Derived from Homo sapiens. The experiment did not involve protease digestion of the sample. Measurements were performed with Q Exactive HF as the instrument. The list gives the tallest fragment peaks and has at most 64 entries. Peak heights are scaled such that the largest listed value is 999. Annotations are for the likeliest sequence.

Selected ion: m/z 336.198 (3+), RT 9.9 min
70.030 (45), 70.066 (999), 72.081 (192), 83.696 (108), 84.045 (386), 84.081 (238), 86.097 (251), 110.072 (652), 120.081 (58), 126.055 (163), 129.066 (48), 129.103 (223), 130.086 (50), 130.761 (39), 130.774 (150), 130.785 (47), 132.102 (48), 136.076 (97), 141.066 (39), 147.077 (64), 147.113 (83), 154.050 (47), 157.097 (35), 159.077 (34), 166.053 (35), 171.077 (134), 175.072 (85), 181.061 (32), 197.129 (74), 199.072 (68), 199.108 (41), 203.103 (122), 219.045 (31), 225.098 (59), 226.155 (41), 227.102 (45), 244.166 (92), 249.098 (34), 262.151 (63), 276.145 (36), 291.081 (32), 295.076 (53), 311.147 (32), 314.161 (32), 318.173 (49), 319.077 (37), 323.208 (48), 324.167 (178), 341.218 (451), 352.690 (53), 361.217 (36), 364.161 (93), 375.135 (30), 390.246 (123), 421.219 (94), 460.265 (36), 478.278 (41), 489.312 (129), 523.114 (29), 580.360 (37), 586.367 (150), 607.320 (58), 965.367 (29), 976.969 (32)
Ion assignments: 147.113 = y1; 390.246 = y3; 489.312 = y4; 586.367 = y5; 225.098 = b2; 324.167 = b3; 421.219 = b4; 352.690 = b7++; 129.103 = y1-H2O; 130.086 = y1-NH3; 70.066 = imm P; 72.081 = imm V; 84.081 = imm K-NH3; 110.072 = imm H
Sequence: HSVPPVSRK (confidence 0.99)
Modified residues: none
Elemental formula: C44H75N15O12
Calculated monoisotopic mass: 1005.5720 Da
Intensity explained: 46%
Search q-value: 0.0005
Source protein: MAX gene-associated protein (MGA, Q8IWI9)
Species: Homo sapiens
Precursor neutral mass: 1005.572 Da